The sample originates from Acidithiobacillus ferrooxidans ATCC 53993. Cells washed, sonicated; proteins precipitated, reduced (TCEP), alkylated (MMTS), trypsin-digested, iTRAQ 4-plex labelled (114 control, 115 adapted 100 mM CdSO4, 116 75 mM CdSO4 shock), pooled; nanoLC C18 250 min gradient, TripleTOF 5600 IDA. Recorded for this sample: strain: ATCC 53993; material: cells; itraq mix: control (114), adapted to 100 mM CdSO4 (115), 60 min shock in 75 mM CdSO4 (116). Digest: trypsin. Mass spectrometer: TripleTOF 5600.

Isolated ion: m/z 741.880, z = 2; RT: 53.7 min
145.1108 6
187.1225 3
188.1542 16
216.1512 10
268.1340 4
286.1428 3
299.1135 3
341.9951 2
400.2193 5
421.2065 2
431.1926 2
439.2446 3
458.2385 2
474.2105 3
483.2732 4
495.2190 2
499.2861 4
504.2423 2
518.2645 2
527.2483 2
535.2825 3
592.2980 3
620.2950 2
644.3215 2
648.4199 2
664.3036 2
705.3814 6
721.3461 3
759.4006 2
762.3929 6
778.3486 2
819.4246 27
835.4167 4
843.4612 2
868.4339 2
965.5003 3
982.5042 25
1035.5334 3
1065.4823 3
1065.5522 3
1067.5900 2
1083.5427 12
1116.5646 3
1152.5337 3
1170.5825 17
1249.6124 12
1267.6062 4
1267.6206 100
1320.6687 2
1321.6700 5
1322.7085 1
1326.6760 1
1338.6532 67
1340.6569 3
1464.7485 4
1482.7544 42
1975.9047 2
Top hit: [+144.1021]-APSTYGGGLSVSSR
Match confidence: very strong, 99%
Modified residues: an iTRAQ 4-plex tag on the N-terminus | Chemical formula: C60[13C]3H103N18[15N]O22 | Calculated monoisotopic mass: 1481.7596 Da | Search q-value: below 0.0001 | Protein's organism: Homo sapiens | Observed mass: 1481.745 Da
Assignments:
535.2825	y5
705.3814	y7
819.4246	y9
982.5042	y10
1083.5427	y11
1170.5825	y12
1267.6206	y13
835.4167	b8
1035.5334	b10
518.2645	y5-17
1065.5522	y11-18
1249.6124	y13-18
483.2732	b4-18
1116.5646	b11-18
188.1542	a1
145.1108	intact tag